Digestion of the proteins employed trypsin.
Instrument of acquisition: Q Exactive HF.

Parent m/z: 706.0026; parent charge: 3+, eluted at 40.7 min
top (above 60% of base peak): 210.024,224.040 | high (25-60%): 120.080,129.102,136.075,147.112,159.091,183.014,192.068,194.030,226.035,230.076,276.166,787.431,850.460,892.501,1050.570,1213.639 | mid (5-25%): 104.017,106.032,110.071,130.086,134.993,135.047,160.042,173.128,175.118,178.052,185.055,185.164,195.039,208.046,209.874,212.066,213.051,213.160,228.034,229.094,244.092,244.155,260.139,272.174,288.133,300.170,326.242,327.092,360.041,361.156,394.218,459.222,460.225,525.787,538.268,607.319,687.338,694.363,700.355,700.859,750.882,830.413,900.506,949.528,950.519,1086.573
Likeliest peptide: DNNNGTTWYTVGVRPMYK, 0.99
PTMs: none | Monoisotopic mass: 2114.9844 Da | Precursor error: +0.8 ppm | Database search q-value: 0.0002 | Measured neutral mass: 2114.986 Da | Residues the ladder does not order: D1-N2, N3-T6, G12-V13, P15-Y17
Labelled peaks: 129.10 -> y1-H2O | 130.09 -> y1-NH3 | 136.08 -> Imm-Y | 147.11 -> y1 | 159.09 -> Imm-W | 212.07 -> b2-H2O | 213.05 -> b2-NH3 | 230.08 -> b2 | 327.09 -> b3-NH3 | 525.79 -> y9²⁺ | 538.27 -> y4 | 607.32 -> y10²⁺ | 694.36 -> y5 | 700.36 -> y11²⁺ | 700.86 -> y11²⁺ iso1 | 750.88 -> y12²⁺ | 850.46 -> y7 | 949.53 -> y8 | 1050.57 -> y9 | 1213.64 -> y10